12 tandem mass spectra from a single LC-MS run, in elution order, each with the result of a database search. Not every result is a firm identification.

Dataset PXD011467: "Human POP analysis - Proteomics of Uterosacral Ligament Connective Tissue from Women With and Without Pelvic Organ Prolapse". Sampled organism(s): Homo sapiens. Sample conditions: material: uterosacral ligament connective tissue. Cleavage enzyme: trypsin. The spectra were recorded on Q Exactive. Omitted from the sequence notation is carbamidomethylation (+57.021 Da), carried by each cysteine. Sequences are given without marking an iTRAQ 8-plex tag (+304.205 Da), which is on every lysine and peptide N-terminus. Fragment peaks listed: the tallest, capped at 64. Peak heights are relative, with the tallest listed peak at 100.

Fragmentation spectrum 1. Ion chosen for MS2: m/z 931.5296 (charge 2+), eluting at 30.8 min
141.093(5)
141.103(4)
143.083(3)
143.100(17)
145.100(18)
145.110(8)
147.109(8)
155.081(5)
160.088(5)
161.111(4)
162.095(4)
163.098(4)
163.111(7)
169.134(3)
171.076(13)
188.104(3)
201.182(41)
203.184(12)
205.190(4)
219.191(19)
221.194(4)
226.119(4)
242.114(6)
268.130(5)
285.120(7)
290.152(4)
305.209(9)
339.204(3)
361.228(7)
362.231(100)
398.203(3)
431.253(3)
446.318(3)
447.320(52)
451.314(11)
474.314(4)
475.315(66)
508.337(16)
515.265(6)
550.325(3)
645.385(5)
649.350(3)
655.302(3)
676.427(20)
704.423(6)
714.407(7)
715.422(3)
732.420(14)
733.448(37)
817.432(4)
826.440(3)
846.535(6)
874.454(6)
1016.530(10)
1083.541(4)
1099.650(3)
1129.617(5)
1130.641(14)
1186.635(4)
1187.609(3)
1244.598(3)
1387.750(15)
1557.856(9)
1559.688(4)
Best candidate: GLP[Oxidation]GSP[Oxidation]GNIGPAGK - leaning
Identified fragments:
- 143.083: int P[Oxidation]G-CO
- 155.081: int GP
- 171.076: int P[Oxidation]G
- 226.119: int GPA
- 285.120: int P[Oxidation]GN
- 305.209: intact tag
- 339.204: int IGPA
- 362.231: b1
- 398.203: int P[Oxidation]GNI
- 447.320: a2
- 451.314: y1
- 475.315: b2
- 508.337: y2
- 645.385: b4
- 676.427: y4
- 704.423: a5
- 714.407: b5-H2O
- 732.420: b5
- 733.448: y5
- 846.535: y6
- 1016.530: b8
- 1129.617: b9
- 1130.641: y9
- 1186.635: b10
- 1387.750: y12

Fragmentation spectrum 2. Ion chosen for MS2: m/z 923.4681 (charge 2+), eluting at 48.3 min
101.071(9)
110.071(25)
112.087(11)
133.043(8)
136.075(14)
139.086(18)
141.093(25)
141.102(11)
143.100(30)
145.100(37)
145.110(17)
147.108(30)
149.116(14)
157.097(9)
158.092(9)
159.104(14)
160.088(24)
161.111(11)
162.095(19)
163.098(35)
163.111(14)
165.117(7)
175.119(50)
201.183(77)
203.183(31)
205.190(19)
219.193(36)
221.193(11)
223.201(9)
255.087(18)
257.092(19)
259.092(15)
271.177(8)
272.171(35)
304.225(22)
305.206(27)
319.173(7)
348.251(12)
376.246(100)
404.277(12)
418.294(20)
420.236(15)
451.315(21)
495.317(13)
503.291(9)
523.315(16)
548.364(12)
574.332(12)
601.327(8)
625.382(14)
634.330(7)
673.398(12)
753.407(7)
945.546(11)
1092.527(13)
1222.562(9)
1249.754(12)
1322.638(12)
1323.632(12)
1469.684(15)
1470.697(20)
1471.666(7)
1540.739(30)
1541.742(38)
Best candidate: AFTECCVVASQLR as its M+1 isotope - confident
Formula: C71[13C]7H129N22[15N]O24S2
Matched intensity: 26%
Protein: Complement C5 (C5, P01031)
Identified fragments:
- 101.071: Q immonium
- 112.087: R-NH3 immonium
- 133.043: C(cam) immonium
- 158.092: y1-NH3
- 175.119: y1
- 271.177: y2-NH3
- 348.251: a1
- 376.246: b1
- 495.317: a2
- 503.291: y4
- 523.315: b2
- 574.332: y5
- 673.398: y6
- 753.407: b4
- 1092.527: y9
- 1469.684: y12
- 1470.697: y12 iso1

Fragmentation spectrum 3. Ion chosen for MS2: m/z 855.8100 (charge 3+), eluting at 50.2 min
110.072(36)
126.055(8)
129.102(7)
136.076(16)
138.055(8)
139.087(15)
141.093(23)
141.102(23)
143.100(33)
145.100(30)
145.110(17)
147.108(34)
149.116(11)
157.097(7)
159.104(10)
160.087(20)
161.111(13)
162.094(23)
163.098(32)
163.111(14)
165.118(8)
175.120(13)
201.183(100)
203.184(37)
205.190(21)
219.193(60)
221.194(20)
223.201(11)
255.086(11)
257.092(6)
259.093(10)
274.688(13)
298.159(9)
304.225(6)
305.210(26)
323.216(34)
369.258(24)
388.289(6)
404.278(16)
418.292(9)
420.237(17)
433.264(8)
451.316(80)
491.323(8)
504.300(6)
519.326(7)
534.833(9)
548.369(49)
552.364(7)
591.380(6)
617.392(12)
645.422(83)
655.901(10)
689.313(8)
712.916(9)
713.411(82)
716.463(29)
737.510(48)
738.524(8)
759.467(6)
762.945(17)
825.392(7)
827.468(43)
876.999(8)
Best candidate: DFEELKAEEVDVTK as its M+1 isotope - tentative; else PPFLSRPARGLYSRSGSLSGR - doubtful
Identified fragments (top candidate):
- 305.210: intact tag
- 420.237: b1
- 433.264: y5 2+
- 451.316: y1
- 552.364: y2
- 825.392: b4

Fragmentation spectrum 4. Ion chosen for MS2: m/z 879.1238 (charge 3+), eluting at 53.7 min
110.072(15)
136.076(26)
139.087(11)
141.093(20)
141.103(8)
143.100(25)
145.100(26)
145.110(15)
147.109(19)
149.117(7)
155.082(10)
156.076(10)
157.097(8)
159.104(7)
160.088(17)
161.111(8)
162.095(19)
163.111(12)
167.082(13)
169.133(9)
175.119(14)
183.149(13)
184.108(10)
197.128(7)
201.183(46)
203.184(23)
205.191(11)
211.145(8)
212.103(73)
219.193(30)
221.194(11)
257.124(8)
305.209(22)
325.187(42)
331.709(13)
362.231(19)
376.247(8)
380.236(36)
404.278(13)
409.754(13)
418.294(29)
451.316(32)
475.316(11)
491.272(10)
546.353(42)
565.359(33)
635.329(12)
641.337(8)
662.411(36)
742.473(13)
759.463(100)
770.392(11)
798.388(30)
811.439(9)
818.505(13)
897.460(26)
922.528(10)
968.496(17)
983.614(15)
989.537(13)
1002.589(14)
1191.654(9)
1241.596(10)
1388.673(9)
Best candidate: GESGYVASEGFPNLYPPNK as its M+1 isotope - fairly confident; else GESGYVASEGFPN[Deamidated]LYPPNK - doubtful
Formula: C106[13C]14H180N28[15N]2O36
Matched intensity: 40%
Protein: Procollagen C-endopeptidase enhancer 1 (PCOLCE, Q15113)
Identified fragments (top candidate):
- 136.076: Y immonium
- 305.209: intact tag
- 325.187: int PNL
- 331.709: y3 2+
- 362.231: b1
- 380.236: y4 2+
- 451.316: y1
- 491.272: b2
- 565.359: y2
- 635.329: b4
- 662.411: y3
- 759.463: y4
- 770.392: a5
- 798.388: b5
- 897.460: b6
- 922.528: y5
- 968.496: b7
- 1241.596: b10
- 1388.673: b11

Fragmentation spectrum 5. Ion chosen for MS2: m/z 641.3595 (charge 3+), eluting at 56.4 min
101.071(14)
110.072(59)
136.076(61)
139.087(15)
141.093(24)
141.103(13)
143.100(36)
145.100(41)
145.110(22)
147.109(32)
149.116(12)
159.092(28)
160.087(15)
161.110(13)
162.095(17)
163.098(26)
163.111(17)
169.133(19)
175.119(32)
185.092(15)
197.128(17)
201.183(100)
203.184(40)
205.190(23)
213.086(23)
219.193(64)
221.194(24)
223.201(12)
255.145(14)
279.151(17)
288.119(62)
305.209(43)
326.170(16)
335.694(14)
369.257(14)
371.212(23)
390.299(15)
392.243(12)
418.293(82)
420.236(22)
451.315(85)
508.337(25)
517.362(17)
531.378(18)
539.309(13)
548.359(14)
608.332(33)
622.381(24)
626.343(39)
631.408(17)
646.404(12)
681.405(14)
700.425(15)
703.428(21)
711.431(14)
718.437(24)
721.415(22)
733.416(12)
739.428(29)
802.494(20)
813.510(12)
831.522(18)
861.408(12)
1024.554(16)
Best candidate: SFSIIGDFQNGK as its M+1 isotope - confident
Formula: C73[13C]14H137N21[15N]2O25
Matched intensity: 23%
Protein: von Willebrand factor (VWF, P04275)
Identified fragments:
- 101.071: Q immonium
- 305.209: intact tag
- 392.243: b1
- 451.315: y1
- 508.337: y2
- 539.309: b2
- 608.332: b3-H2O
- 622.381: y3
- 626.343: b3
- 711.431: a4
- 721.415: b4-H2O
- 733.416: y4-NH3
- 739.428: b4
- 1024.554: b7

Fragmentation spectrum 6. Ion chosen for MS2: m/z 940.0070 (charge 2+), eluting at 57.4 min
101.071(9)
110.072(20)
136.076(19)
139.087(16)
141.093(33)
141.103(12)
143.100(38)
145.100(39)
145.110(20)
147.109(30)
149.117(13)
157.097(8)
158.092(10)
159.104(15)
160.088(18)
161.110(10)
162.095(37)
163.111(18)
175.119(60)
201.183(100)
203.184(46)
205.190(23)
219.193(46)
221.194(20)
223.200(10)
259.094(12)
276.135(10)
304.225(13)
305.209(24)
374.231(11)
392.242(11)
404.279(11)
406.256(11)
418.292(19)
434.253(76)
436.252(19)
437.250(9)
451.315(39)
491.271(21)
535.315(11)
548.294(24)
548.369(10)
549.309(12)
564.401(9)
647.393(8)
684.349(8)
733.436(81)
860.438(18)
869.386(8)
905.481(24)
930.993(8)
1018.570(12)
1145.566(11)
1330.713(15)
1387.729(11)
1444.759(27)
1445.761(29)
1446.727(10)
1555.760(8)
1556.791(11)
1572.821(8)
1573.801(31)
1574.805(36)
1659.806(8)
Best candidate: EGGPSQIGDALGFAVR as its M+1 isotope - confident
Formula: C75[13C]7H132N23[15N]O26
Matched intensity: 35%
Protein: von Willebrand factor (VWF, P04275)
Identified fragments:
- 101.071: Q immonium
- 158.092: y1-NH3
- 175.119: y1
- 276.135: int GFA
- 305.209: intact tag
- 406.256: a1
- 434.253: b1
- 491.271: b2
- 548.294: b3
- 549.309: y5
- 733.436: y7
- 860.438: b6
- 905.481: y9
- 930.993: precursor-NH3 2+
- 1018.570: y10
- 1145.566: b9
- 1330.713: y13
- 1387.729: y14
- 1444.759: y15
- 1445.761: y15 iso1

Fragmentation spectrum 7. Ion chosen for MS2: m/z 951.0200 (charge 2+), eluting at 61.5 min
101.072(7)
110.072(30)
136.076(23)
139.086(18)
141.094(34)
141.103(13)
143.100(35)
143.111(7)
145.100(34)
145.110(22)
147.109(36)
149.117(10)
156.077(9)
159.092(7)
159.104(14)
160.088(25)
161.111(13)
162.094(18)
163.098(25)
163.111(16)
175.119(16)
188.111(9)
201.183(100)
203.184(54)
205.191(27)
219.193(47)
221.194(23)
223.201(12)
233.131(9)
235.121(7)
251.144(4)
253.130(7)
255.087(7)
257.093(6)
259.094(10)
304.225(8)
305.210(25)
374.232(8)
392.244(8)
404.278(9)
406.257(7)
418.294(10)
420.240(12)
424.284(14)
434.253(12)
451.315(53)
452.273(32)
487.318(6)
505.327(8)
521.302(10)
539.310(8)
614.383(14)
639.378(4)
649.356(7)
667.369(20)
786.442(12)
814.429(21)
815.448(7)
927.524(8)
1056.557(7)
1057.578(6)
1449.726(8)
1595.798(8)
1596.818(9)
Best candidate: FSQFLETEYK as its M+1 isotope - confident
Formula: C75[13C]14H134N18[15N]2O25
Matched intensity: 25%
Protein: Glycogen phosphorylase, liver form (PYGL, P06737)
Identified fragments:
- 101.072: Q immonium
- 136.076: Y immonium
- 305.210: intact tag
- 424.284: a1
- 451.315: y1
- 452.273: b1
- 521.302: b2-H2O
- 539.310: b2
- 614.383: y2
- 639.378: a3
- 649.356: b3-H2O
- 667.369: b3
- 786.442: a4
- 814.429: b4
- 927.524: b5
- 1056.557: b6
- 1449.726: b9

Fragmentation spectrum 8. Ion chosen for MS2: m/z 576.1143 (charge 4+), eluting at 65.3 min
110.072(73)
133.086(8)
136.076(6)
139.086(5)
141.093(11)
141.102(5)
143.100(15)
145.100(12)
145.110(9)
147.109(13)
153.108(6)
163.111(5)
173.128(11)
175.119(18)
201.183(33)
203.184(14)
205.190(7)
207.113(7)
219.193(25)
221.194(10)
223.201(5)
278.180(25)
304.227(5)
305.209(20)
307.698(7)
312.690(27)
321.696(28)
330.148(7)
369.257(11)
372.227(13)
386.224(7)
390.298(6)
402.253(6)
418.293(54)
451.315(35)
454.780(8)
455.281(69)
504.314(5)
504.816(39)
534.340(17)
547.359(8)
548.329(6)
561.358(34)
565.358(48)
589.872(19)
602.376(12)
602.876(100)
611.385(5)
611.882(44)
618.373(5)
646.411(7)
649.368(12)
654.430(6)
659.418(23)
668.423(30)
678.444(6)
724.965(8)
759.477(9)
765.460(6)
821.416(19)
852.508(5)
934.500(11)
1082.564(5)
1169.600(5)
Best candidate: KGDVLTLLSSINK as its M+1 isotope - confident
Formula: C82[13C]21H182N25[15N]3O29
Matched intensity: 43%
Protein: Spectrin alpha chain, erythrocytic 1 (SPTA1, P02549)
Identified fragments:
- 305.209: intact tag
- 369.257: b1 2+
- 451.315: y1
- 455.281: b3 2+
- 504.816: b4 2+
- 548.329: y2-NH3
- 561.358: b5 2+
- 565.358: y2
- 602.876: b6-H2O 2+
- 611.882: b6 2+
- 659.418: b7-H2O 2+
- 668.423: b7 2+
- 678.444: y3
- 724.965: b8 2+
- 759.477: b9-H2O 2+
- 852.508: y5

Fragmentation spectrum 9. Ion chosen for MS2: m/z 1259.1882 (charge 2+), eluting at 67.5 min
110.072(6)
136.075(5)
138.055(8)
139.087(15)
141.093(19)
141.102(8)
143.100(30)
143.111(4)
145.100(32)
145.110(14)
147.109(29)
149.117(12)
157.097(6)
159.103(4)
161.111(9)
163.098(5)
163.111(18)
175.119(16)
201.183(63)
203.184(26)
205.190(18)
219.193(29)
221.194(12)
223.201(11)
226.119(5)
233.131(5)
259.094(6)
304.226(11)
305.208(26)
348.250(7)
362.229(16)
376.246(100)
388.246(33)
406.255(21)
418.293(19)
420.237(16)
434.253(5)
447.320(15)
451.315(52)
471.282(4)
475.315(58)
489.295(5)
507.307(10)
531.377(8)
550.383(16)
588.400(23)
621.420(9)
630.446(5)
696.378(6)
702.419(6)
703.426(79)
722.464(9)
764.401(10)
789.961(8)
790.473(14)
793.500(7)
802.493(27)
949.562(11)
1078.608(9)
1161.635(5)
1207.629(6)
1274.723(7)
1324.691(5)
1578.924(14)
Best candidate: AVLDVFEEGTEASAATAVK as its M+1 isotope - confident
Formula: C97[13C]14H182N26[15N]2O37
Matched intensity: 41%
Protein: Alpha-1-antichymotrypsin (SERPINA3, P01011)
Identified fragments:
- 305.208: intact tag
- 348.250: a1
- 376.246: b1
- 447.320: a2
- 451.315: y1
- 475.315: b2
- 550.383: y2
- 588.400: b3
- 621.420: y3
- 703.426: b4
- 722.464: y4
- 793.500: y5
- 802.493: b5
- 949.562: b6
- 1078.608: b7
- 1207.629: b8

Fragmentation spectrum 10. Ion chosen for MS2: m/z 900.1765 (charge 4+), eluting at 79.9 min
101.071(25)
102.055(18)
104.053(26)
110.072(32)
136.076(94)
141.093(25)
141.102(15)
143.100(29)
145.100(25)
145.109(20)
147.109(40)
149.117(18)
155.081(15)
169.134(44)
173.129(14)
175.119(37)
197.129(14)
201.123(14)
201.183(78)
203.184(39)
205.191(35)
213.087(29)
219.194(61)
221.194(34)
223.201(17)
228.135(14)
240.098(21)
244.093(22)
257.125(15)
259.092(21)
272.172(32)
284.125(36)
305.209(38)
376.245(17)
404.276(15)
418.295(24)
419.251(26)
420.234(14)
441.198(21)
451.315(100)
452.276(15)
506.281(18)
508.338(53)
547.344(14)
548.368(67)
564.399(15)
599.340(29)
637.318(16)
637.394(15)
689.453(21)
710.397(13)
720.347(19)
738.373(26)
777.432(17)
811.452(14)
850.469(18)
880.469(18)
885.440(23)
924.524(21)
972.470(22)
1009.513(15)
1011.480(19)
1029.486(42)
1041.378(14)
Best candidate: NSMTFSGPVEDMFGYTVQQYENEEGK as its M+2 isotope - fairly confident
Formula: C143[13C]14H235N37[15N]2O53S2
Matched intensity: 36%
Protein: Integrin alpha-1 (ITGA1, P56199)
Identified fragments:
- 101.071: Q immonium
- 102.055: E immonium
- 104.053: M immonium
- 136.076: Y immonium
- 305.209: intact tag
- 419.251: b1
- 441.198: int PVED
- 451.315: y1
- 506.281: b2
- 508.338: y2
- 637.318: b3
- 637.394: y3
- 720.347: b4-H2O
- 738.373: b4
- 880.469: y5
- 885.440: b5
- 972.470: b6
- 1009.513: y6
- 1011.480: b7-H2O
- 1029.486: b7

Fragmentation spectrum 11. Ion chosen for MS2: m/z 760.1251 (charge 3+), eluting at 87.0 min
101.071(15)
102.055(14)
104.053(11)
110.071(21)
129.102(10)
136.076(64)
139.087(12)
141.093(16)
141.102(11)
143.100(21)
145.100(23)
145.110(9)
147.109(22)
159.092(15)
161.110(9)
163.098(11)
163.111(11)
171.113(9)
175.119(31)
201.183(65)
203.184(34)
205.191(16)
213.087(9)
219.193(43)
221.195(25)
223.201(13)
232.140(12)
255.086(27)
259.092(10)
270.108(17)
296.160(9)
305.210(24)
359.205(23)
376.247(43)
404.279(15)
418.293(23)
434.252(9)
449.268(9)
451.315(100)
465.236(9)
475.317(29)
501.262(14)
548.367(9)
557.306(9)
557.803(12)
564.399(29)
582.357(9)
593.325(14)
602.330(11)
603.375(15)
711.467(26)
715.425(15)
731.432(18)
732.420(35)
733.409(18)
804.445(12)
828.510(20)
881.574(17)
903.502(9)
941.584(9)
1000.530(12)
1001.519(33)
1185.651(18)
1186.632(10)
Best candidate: AVQQ[Deamidated]PDGLAVLGIFLK - fairly confident
Formula: C92[13C]14H176N24[15N]2O28
Mass error: -1.0 ppm
Matched intensity: 31%
Protein: Carbonic anhydrase 2 (CA2, P00918)
Identified fragments:
- 101.071: Q immonium
- 270.108: int PDG
- 305.210: intact tag
- 376.247: b1
- 451.315: y1
- 475.317: b2
- 564.399: y2
- 603.375: b3
- 711.467: y3
- 732.420: b4
- 881.574: y5
- 1001.519: b7
- 1185.651: b9

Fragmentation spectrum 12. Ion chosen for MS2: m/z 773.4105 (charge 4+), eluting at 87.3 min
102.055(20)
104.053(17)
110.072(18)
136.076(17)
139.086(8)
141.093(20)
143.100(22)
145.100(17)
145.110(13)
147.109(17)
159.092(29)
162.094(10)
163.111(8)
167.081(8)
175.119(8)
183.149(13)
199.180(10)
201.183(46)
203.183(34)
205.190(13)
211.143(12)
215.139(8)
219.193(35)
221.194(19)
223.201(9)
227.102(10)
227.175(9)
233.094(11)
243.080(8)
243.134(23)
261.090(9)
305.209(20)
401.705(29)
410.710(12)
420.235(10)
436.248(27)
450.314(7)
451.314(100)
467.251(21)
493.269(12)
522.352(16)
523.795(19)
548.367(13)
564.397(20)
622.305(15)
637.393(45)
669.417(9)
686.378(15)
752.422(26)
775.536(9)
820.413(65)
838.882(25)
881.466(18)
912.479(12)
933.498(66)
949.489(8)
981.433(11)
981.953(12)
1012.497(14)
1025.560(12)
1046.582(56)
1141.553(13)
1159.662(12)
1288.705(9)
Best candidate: DAMALGNHEFDNGVEGLIEPLLK - tentative
Identified fragments:
- 102.055: E immonium
- 104.053: M immonium
- 110.072: H immonium
- 305.209: intact tag
- 420.235: b1
- 451.314: y1
- 564.397: y2
- 622.305: b3
- 838.882: b13 2+
- 981.433: b16 2+